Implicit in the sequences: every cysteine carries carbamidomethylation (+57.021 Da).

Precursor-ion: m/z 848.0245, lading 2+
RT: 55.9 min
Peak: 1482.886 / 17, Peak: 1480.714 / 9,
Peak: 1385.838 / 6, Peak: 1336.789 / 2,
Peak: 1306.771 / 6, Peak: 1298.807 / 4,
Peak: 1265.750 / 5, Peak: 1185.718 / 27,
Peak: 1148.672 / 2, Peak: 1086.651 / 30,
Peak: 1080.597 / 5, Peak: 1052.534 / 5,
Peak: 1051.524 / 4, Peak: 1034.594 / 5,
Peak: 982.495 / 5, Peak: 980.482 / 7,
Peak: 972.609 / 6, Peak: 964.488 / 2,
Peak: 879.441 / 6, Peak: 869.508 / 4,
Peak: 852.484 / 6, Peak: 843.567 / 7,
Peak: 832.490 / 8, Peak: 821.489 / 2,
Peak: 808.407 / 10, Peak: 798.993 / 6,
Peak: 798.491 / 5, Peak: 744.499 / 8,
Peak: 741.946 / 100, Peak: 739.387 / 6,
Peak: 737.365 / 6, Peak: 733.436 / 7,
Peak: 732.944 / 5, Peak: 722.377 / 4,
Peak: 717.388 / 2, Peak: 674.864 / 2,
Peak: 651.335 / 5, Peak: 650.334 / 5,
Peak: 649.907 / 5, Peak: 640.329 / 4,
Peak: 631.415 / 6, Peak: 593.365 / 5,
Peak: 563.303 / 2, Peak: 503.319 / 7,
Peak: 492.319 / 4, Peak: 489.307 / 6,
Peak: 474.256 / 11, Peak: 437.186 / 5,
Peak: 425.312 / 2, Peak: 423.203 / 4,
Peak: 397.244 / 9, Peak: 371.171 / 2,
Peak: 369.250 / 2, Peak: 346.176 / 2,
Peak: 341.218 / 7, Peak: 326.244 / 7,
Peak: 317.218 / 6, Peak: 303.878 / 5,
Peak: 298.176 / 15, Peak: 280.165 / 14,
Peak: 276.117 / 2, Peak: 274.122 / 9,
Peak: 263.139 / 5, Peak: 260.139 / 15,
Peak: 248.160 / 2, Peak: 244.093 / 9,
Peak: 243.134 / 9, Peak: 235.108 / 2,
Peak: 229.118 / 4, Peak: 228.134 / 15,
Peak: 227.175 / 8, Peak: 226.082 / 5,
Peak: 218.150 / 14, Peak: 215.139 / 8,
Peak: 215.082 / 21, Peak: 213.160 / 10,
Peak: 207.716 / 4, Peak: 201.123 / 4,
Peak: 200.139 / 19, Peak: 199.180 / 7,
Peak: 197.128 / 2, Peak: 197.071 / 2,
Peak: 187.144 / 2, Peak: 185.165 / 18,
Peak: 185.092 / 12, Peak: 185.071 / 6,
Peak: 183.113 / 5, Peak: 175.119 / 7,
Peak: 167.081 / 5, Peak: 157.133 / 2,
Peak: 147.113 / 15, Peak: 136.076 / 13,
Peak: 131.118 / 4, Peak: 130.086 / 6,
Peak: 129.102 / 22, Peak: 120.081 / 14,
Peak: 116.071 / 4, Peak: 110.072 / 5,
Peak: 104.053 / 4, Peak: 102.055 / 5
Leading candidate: VLPSIVNEVLKSVVAK
Posterior probability: 99%
Alternatives: none in contention
Explained intensity: 57%
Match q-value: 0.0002
Protein: Prohibitin-2 (PHB2, Q99623)
Residues: 132-147
Species: Homo sapiens
Ion assignments: 147.113 y_1, 218.150 y_2, 317.218 y_3, 503.319 y_5, 631.415 y_6, 744.499 y_7, 843.567 y_8, 972.609 y_9, 1086.651 y_10, 1185.718 y_11, 593.365 y_11^2+, 1298.807 y_12, 649.907 y_12^2+, 1385.838 y_13, 1482.886 y_14, 741.946 y_14^2+, 798.491 y_15^2+, 213.160 b_2, 397.244 b_4, 852.484 b_8, 129.102 y_1-H2O, 130.086 y_1-NH3, 200.139 y_2-H2O, 201.123 y_2-NH3, 732.944 y_14-H2O^2+, 733.436 y_14-NH3^2+, 492.319 b_5-H2O, 185.165 a_2, 369.250 a_4, 167.081 int(PS-H2O), 185.092 int(PS), 226.082 int(NE-H2O), 229.118 int(EV), 244.093 int(NE), 280.165 int(LPS-H2O), 298.176 int(LPS), 640.329 int(PSIVNE), 102.055 immonium E, 798.993 y_15^2+ M+1

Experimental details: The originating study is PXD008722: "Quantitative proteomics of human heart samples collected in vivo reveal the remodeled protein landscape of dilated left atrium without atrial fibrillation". The biological source of the sample is Homo sapiens. Conditions of this sample: material: right atrium biopsy; clinical group: mitral valve regurgitation; fraction: 8. Peptides were produced with trypsin as the protease. MS2 spectra: HCD, acquired on Q Exactive.